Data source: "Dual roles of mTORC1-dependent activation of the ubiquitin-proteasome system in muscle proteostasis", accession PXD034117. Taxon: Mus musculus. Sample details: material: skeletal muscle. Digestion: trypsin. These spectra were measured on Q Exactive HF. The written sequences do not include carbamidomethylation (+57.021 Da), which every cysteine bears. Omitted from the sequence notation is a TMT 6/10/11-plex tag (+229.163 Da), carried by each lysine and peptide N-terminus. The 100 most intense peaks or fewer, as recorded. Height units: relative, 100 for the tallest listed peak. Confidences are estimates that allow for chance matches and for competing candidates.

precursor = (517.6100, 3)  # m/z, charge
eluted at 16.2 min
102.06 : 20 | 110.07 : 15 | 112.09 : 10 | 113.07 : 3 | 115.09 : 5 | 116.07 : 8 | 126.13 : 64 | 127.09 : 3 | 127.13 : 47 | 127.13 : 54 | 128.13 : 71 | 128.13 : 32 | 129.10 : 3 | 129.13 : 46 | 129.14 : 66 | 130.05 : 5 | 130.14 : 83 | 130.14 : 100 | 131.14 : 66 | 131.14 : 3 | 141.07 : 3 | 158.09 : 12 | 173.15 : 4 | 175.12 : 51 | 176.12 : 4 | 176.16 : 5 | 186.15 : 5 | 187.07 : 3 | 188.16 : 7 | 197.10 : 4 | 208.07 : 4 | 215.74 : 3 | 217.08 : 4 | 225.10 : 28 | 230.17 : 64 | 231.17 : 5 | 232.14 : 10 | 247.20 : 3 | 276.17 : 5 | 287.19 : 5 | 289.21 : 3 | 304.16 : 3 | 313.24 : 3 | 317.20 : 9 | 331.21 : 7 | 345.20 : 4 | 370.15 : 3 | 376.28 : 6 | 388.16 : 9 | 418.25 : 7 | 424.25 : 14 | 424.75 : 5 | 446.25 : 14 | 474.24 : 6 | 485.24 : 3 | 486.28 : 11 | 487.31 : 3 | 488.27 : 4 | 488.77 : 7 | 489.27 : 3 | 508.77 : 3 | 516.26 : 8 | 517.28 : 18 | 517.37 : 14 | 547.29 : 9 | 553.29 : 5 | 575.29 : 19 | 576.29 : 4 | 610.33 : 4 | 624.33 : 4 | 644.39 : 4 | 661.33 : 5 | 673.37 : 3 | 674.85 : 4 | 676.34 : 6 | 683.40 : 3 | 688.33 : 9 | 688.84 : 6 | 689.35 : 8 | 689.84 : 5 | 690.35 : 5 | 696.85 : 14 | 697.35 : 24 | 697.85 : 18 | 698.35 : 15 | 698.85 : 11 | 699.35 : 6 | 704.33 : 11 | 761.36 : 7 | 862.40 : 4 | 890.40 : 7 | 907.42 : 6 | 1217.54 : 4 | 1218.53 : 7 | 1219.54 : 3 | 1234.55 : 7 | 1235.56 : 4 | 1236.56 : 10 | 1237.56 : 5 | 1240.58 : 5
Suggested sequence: SEEEGEKER (99%)
Modified residues: only the fixed ones
Calculated mass: 1549.7990 Da
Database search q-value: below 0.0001
Species: Mus musculus
Marked peaks:
imm E 102.06
imm R-17 112.09
tag reporter 126.13
tag reporter 127.13
tag reporter 127.13
tag reporter 128.13
tag reporter 128.13
tag reporter 129.13
tag reporter 129.14
tag reporter 130.14
tag reporter 130.14
tag reporter 131.14
tag reporter 131.14
y1-17 158.09
y1 175.12
y1 13C 176.12
whole tag 230.17
whole tag 13C 231.17
a1 289.21
y2 304.16
b1 317.20
y3^2+ 331.21
a2 418.25
y5^2+ 424.25
y5^2+ 13C 424.75
b2 446.25
y6^2+ 488.77
y6^2+ 13C 489.27
a3 547.29
y7^2+ 553.29
b3 575.29
b3 13C 576.29
b7^2+ 624.33
y3-17 644.39
int EGEK 673.37
a4 676.34
b4 704.33
b5 761.36
a6 862.40
b6 890.40